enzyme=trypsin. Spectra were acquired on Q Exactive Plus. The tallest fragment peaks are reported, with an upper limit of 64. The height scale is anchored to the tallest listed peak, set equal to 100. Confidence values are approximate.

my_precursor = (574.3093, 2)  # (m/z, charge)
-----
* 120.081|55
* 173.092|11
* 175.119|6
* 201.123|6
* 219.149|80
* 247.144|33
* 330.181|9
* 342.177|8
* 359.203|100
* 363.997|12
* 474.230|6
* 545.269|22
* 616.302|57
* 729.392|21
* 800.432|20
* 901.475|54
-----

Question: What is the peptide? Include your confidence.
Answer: FVTALAADPSR, confident, 99%

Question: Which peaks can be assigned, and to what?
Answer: {"y1": 175.12, "y3": 359.20, "y4": 474.23, "y5": 545.27, "y6": 616.30, "y7": 729.39, "y8": 800.43, "y9": 901.48, "b2": 247.14, "y3-NH3": 342.18, "b3-H2O": 330.18, "a2": 219.15, "TA internal": 173.09, "VT internal": 201.12, "immonium F": 120.08}